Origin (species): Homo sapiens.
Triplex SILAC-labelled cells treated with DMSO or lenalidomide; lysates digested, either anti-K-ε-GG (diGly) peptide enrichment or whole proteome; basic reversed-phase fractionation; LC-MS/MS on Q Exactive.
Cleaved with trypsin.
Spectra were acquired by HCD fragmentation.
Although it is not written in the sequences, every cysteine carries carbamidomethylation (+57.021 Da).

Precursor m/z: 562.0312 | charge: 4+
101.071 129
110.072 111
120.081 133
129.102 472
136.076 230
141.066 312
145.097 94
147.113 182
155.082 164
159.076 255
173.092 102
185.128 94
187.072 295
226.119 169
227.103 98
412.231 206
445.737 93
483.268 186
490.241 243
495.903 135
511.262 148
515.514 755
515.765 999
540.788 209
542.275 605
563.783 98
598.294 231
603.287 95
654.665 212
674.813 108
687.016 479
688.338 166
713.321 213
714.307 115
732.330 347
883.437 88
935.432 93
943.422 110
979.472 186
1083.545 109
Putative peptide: ADPGAVKDKASPEPEKDFSEK, high, 90%
Calculated monoisotopic mass: 2244.0910 Da; Bond coverage: 5 of 20; Protein match: MYND-type zinc finger-containing chromatin reader ZMYND8 (ZMYND8, Q9ULU4); Protein positions: 658-678; Residues the ladder does not order: A1-D2, G4-S11, P12-E13, P14-E20
What each peak is: 120.081 (imm. F); 129.102 (y1-H2O); 147.113 (y1); 159.076 (a2); 173.092 (y3-H2O++); 187.072 (b2); 226.119 (PGA internal); 490.241 (y8++); 515.514 (y19++++); 515.765 (y19++++ isotope); 603.287 (y10++); 654.665 (y18+++); 687.016 (y19+++); 979.472 (y8)
Likely also present: KMFDKGPEQTADDADDAAGHK (4+, m/z 562.51): 412.231 (y4); 483.268 (y5); 598.294 (y6); 713.321 (y7)